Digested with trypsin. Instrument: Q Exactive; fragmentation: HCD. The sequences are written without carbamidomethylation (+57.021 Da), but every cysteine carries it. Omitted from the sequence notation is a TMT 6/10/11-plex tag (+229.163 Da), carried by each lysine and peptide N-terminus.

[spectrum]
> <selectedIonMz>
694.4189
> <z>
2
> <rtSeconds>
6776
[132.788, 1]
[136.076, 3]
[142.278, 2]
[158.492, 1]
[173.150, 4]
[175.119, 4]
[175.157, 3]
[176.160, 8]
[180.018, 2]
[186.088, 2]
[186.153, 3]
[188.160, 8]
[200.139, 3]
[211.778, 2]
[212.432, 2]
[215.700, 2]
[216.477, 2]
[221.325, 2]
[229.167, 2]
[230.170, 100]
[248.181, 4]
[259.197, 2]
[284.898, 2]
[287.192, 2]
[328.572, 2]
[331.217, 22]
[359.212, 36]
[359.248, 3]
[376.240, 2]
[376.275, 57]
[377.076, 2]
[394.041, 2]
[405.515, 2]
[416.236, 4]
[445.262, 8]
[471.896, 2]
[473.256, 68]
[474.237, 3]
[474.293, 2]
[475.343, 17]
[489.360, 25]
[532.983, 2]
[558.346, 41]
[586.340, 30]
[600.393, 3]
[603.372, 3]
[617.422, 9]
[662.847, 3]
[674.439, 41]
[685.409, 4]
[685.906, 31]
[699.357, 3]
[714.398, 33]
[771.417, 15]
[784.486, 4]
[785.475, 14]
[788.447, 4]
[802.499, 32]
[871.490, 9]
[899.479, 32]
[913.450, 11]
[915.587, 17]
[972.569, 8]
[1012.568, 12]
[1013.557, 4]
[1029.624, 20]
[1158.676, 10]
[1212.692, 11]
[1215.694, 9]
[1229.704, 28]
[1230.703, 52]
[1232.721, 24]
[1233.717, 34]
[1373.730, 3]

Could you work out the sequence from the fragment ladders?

Neutral precursor mass: 1386.823 Da, from m/z 694.4189 at charge 2+.

y ions in order from the C-terminus, measured from water plus a proton (19.018):
y1 376.275: +357.257 = K(+229.16)
y2 489.360: +113.085 = L/I
y3 617.422: +128.062 = Q
y4 674.439: +57.017 = G
y5 802.499: +128.060 = Q
y6 915.587: +113.088 = L/I
y7 1029.624: +114.037 = N
MH+ minus the last y ion: 358.21 = E with the terminal +229.16

b series read N-terminus first; origin at a proton (1.007):
b1 359.212: +358.205 = E with the terminal +229.16
b2 473.256: +114.044 = N
b3 586.340: +113.084 = L/I
b4 714.398: +128.058 = Q
b5 771.417: +57.019 = G
b6 899.479: +128.062 = Q
b7 1012.568: +113.089 = L/I
From the last b ion to the whole peptide (MH+, less water): 357.25 = K(+229.16)

So the match is ENIQGQLK, and its mass works out to 1386.824 Da. These steps cannot tell L from I.

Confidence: confident
Peak annotations: 186.088 [int QG], 230.170 [whole tag], 331.217 [a1], 359.212 [b1], 359.248 [y1-NH3], 376.275 [y1], 445.262 [a2], 473.256 [b2], 489.360 [y2], 558.346 [a3], 586.340 [b3], 600.393 [y3-NH3], 617.422 [y3], 674.439 [y4], 685.409 [precursor-H2O^2], 685.906 [precursor-NH3^2], 714.398 [b4], 771.417 [b5], 785.475 [y5-NH3], 802.499 [y5], 899.479 [b6], 915.587 [y6], 1012.568 [b7], 1029.624 [y7]